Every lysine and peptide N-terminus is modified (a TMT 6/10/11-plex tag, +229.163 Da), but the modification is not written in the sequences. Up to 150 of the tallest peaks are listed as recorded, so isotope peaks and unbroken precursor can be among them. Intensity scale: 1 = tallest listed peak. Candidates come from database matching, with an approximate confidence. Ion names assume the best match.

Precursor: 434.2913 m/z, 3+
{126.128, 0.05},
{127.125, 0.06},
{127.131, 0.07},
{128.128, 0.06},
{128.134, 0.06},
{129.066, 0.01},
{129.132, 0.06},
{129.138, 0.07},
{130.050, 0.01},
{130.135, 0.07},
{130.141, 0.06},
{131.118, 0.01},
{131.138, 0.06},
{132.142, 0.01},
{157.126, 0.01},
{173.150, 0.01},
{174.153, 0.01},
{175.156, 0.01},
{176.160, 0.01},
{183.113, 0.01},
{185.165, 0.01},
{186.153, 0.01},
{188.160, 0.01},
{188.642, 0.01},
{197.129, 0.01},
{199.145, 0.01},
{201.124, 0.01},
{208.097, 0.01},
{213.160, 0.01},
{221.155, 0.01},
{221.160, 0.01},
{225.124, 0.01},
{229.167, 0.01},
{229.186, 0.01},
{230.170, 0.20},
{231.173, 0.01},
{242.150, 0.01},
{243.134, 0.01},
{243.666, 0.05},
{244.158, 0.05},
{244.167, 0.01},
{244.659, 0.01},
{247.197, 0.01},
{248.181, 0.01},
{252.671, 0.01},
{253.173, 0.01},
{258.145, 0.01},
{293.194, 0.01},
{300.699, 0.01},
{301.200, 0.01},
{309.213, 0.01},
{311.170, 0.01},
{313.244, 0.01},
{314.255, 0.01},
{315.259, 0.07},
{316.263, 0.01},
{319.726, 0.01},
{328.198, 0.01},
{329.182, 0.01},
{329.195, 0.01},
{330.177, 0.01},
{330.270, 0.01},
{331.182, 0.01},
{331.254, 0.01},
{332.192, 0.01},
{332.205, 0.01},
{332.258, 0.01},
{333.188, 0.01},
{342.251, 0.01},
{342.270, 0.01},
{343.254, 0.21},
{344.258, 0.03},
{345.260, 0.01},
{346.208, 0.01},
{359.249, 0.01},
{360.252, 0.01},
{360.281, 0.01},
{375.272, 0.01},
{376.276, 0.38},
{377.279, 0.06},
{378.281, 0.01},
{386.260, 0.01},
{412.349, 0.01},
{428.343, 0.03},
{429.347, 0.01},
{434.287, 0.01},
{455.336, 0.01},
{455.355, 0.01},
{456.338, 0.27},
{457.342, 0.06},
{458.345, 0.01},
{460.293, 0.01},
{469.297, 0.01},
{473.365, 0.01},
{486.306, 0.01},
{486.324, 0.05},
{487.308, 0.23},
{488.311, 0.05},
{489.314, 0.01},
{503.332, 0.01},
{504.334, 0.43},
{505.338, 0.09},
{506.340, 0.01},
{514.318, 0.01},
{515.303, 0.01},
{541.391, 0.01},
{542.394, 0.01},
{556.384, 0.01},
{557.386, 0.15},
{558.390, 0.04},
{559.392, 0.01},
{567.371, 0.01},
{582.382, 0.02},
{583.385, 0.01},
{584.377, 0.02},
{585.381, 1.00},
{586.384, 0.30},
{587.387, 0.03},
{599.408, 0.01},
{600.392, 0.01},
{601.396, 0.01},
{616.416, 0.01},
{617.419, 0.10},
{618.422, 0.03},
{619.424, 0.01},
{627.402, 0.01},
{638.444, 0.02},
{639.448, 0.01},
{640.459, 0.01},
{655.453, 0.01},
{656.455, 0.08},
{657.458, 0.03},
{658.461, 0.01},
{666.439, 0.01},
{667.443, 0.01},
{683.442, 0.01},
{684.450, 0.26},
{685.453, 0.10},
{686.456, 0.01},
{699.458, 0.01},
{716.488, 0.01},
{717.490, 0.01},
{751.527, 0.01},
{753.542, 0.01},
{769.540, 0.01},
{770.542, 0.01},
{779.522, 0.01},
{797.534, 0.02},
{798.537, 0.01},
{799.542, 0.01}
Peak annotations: {"376.276": "y1 +K", "188.642": "y1++", "504.334": "y2 +Q", "252.671": "y2++", "617.419": "y3 +L", "309.213": "y3++", "716.488": "y4 +V", "343.254": "b1 +L", "456.338": "b2 +L", "585.381": "b3 +E", "684.450": "b4 +V", "797.534": "b5 +L", "359.249": "y1-NH3", "486.324": "y2-H2O", "487.308": "y2-NH3", "244.158": "y2-NH3++", "599.408": "y3-H2O", "600.392": "y3-NH3", "300.699": "y3-NH3++", "699.458": "y4-NH3", "567.371": "b3-H2O", "666.439": "b4-H2O", "779.522": "b5-H2O", "315.259": "a1", "428.343": "a2", "557.386": "a3", "656.455": "a4", "769.540": "a5", "185.165": "VL-CO internal", "213.160": "VL internal", "225.124": "LE-H2O internal", "242.150": "LQ internal", "243.134": "LE internal", "230.170": "intact tag", "126.128": "reporter ion", "127.125": "reporter ion", "127.131": "reporter ion", "128.128": "reporter ion", "128.134": "reporter ion", "129.132": "reporter ion", "129.138": "reporter ion", "130.135": "reporter ion", "130.141": "reporter ion", "131.138": "reporter ion", "132.142": "reporter ion M+1", "231.173": "intact tag M+1", "244.659": "y2-NH3++ M+1", "253.173": "y2++ M+1", "301.200": "y3-NH3++ M+1", "316.263": "a1 M+1", "344.258": "b1 M+1", "345.260": "b1 M+2", "360.252": "y1-NH3 M+1", "377.279": "y1 M+1", "378.281": "y1 M+2", "429.347": "a2 M+1", "457.342": "b2 M+1", "458.345": "b2 M+2", "488.311": "y2-NH3 M+1", "489.314": "y2-NH3 M+2", "505.338": "y2 M+1", "506.340": "y2 M+2", "558.390": "a3 M+1", "559.392": "a3 M+2", "586.384": "b3 M+1", "587.387": "b3 M+2", "601.396": "y3-NH3 M+1", "618.422": "y3 M+1", "619.424": "y3 M+2", "657.458": "a4 M+1", "658.461": "a4 M+2", "667.443": "b4-H2O M+1", "685.453": "b4 M+1", "686.456": "b4 M+2", "717.490": "y4 M+1", "770.542": "a5 M+1", "798.537": "b5 M+1", "799.542": "b5 M+2"}
Hits:
1. LLEVLQK	0.75
2. LLEVIQK	0.20
I/L variants: identical fragment masses.

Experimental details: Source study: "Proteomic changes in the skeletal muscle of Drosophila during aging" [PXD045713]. Sample organism: Drosophila melanogaster. Experimental condition: run type: fraction series; strain: w1118; material: thorax (skeletal muscle), male; mixed conditions: age 1 week and 8 weeks; fraction: 12. The peptides come from proteins digested with trypsin. Note that the data were acquired on Orbitrap Fusion with HCD fragmentation.